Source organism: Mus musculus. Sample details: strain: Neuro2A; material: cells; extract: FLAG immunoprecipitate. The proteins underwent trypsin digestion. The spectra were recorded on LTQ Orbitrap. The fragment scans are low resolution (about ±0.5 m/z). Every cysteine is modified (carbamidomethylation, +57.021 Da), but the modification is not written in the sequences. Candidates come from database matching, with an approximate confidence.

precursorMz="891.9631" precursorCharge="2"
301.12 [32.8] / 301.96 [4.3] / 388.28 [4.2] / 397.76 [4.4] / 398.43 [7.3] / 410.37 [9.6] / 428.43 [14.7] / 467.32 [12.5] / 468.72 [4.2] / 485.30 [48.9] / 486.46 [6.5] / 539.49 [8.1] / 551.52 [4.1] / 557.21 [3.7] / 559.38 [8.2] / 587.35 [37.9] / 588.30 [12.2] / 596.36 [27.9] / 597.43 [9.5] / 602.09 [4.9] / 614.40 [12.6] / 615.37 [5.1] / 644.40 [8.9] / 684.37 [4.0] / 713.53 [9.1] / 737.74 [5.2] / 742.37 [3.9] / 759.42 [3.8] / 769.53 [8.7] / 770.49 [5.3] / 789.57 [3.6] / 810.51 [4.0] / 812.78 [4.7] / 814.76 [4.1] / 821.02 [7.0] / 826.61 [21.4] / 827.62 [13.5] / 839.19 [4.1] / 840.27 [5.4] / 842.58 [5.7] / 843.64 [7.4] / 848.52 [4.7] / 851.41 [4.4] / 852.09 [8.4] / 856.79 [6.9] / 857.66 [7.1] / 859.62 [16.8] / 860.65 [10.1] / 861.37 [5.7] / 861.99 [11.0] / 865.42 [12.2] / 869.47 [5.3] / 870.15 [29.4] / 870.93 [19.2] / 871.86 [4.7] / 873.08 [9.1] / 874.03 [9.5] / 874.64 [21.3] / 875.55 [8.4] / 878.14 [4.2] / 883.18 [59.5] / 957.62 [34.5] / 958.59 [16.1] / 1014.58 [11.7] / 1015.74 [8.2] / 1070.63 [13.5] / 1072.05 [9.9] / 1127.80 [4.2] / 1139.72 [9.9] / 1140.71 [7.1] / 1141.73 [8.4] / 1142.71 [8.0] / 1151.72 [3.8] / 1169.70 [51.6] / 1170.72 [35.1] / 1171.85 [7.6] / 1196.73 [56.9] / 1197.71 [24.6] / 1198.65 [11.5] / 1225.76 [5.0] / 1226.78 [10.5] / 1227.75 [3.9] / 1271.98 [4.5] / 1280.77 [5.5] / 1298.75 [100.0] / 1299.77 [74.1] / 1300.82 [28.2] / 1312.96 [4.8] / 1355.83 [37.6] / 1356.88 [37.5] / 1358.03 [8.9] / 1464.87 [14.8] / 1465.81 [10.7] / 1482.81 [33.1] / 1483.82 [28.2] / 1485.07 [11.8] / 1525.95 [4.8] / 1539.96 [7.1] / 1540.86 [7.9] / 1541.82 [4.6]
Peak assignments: no ion series assigned
Proposed peptides: unknown
Measured neutral mass: 1781.912 Da